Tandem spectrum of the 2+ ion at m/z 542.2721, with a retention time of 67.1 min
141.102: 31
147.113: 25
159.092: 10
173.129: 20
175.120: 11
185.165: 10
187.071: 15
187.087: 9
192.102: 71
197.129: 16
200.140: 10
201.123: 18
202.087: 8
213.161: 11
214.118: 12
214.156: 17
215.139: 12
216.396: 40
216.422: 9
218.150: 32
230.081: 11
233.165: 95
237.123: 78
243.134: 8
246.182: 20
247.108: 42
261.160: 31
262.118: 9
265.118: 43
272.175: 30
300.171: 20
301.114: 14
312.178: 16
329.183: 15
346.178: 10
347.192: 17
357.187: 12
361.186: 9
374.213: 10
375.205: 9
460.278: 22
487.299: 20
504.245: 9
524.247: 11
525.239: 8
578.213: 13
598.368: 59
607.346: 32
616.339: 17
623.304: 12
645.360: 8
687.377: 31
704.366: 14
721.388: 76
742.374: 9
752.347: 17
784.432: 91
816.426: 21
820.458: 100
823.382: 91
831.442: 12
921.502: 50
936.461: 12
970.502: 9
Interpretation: FLAEDFDVK
Reliability: 99%
Mods: none; Formula: C51H74N10O16; Theoretical neutral mass: 1082.5284 Da; Precursor mass error: +1.1 ppm; Share of listed intensity explained: 19%; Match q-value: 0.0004; Order not fixed by the main ion series: D5-D7
Explained peaks: 147.11 = y1; 246.18 = y2; 623.30 = y5; 752.35 = y6; 823.38 = y7; 936.46 = y8; 261.16 = b2; 233.17 = a2
Likely also present: YTVNFLEAK, charge 2, m/z 542.79; its peaks: 218.15 = y2; 265.12 = b2; 347.19 = y3; 460.28 = y4; 607.35 = y5; 721.39 = y6; 820.46 = y7; 921.50 = y8

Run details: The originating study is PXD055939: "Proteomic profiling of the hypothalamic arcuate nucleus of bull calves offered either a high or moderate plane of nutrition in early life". Species sampled: Bos taurus. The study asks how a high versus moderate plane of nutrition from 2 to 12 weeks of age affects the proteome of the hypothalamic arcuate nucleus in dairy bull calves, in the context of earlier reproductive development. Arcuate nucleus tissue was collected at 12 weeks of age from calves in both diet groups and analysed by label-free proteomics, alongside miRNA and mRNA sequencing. The sample: material: hypothalamic arcuate nucleus. For digestion, trypsin was used. Acquisition: HCD on Q Exactive HF.